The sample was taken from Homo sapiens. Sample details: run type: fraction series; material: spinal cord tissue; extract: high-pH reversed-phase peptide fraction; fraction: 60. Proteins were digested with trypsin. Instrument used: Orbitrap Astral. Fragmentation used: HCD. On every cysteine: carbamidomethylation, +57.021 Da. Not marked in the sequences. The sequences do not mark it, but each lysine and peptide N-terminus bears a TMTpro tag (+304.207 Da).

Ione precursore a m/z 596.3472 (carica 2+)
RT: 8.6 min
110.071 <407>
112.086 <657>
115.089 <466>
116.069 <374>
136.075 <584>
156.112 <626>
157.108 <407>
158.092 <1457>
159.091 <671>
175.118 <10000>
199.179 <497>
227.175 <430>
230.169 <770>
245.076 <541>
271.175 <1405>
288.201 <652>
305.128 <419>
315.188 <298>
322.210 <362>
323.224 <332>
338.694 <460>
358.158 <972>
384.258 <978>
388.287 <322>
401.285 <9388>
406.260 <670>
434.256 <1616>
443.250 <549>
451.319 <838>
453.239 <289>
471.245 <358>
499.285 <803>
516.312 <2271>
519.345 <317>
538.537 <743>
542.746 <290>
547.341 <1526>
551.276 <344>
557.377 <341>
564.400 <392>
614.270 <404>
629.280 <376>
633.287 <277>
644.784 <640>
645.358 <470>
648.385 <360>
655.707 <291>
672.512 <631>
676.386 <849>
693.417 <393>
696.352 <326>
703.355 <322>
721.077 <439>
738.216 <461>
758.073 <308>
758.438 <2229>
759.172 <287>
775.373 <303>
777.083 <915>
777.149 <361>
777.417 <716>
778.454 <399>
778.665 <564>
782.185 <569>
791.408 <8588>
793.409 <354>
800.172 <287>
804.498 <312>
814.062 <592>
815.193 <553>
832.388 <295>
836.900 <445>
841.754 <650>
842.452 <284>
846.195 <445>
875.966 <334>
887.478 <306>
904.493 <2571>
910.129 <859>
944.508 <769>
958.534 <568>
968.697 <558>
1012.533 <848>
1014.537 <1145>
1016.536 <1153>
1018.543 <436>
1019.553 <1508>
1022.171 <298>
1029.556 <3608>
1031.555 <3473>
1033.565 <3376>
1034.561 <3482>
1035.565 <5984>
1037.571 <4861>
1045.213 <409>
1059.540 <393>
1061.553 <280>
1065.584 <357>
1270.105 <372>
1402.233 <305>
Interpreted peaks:
112.09 immonium R-17
157.11 y(1)-18
158.09 y(1)-17
175.12 y(1)
199.18 internal LL-28
227.18 internal LL
245.08 internal ED
271.18 y(2)-17
288.20 y(2)
358.16 internal LED
384.26 y(3)-17
401.29 y(3)
406.26 a(1)
434.26 b(1)
471.25 internal LEDL
499.29 y(4)-17
516.31 y(4)
519.35 a(2)
547.34 b(2)
645.36 y(5)
648.39 a(3)
676.39 b(3)
758.44 y(6)
791.41 b(4)
904.49 b(5)
Proposed peptide: ELEDLLR (tentative, 60%); or EIEDLLR (doubtful, 35%)